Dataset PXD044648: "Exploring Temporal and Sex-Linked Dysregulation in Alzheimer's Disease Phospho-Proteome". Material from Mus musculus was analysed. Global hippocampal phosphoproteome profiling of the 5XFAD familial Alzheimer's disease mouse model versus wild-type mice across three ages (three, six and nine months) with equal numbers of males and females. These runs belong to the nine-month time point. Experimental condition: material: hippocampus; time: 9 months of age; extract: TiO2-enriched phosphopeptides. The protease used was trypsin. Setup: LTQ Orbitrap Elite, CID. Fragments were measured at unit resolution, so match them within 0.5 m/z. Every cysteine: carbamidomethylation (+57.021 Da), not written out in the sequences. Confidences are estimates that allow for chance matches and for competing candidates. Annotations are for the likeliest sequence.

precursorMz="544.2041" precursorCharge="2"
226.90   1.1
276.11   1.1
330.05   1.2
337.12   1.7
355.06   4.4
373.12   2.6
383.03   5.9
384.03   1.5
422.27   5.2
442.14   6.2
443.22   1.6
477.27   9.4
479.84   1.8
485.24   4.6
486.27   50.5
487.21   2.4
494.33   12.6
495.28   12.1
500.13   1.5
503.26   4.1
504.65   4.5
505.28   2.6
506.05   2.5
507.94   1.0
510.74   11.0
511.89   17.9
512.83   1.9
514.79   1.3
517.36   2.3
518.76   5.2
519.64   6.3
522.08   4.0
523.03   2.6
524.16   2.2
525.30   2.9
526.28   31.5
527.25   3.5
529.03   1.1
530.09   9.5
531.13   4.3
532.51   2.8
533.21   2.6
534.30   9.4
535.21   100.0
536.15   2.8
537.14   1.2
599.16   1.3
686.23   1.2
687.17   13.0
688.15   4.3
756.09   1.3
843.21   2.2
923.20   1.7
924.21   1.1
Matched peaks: y5 at 687.17, y4-98 at 442.14, y4-18 at 522.08, b4-18 at 383.03, b5-18 at 530.09, p-18^2 at 535.21, b4-18 13C at 384.03, y4-98 13C at 443.22, b5-18 13C at 531.13
Potential peptides:
- EDGVM[Oxidation]S[Phospho]PEK (99%)
Elemental formula: C40H67N10O21PS
Precursor error: -0.4 ppm
Intensity explained: 37%
Backbone bonds with an ion: 1 of 8
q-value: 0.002
Organism: Mus musculus
Observed mass: 1086.394 Da
Residues whose order the peaks leave open: E1-V4, M5-K9